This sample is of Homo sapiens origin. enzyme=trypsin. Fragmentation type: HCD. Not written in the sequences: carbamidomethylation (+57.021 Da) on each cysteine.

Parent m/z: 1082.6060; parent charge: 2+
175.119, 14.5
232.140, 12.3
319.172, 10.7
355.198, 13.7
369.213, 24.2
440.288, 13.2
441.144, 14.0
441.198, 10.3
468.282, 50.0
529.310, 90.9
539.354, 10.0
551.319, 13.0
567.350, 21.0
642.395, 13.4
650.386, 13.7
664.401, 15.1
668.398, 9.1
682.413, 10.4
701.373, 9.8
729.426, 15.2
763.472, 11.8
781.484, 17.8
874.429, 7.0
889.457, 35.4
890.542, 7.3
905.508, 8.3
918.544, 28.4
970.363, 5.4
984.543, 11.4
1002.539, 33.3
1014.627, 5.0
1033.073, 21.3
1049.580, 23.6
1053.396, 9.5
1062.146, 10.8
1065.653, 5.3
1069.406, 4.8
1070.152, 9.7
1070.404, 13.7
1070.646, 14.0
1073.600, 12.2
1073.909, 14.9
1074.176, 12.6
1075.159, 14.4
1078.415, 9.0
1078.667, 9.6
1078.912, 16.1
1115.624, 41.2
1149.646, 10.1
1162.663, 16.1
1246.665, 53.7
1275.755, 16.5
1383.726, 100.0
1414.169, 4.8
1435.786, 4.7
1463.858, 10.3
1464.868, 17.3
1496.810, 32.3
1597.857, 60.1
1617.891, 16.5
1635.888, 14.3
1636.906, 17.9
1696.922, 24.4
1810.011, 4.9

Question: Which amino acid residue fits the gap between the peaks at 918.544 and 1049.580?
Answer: A gap of 131.036 fits methionine (M), residue mass 131.040.

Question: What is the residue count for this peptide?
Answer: It contains 20 residues.

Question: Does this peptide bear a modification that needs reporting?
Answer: Negative.

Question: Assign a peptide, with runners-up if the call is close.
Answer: VPSALVTLHMLLCSIPLSGR (high)

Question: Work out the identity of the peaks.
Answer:
y1	175.12
y2	232.14
y3	319.17
b4	355.20
internal-PSAL	369.21
a5	440.29
b5	468.28
y5	529.31
a6	539.35
b6	567.35
y6	642.40
b7-H2O	650.39
b7	668.40
y7	729.43
b8-H2O	763.47
b8	781.48
y8	889.46
a9	890.54
y16^2	905.51
b9	918.54
y18^2	984.54
y9	1002.54
y19^2	1033.07
b10	1049.58
parent-H2O^2	1073.60
y10	1115.62
b11	1162.66
y11	1246.67
b12	1275.76
y12	1383.73
b13	1435.79
y13	1496.81
y14	1597.86
b15-H2O	1617.89
b15	1635.89
b15 iso1	1636.91
y15	1696.92
y16	1810.01

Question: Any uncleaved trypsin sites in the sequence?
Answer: No missed cleavages.

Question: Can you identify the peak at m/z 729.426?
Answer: Assignment for m/z 729.426: y7, i.e. the last 7 residues (SIPLSGR), charge 1+.

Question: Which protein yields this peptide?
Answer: Protein virilizer homolog (VIRMA, Q69YN4), residues 1033 to 1052.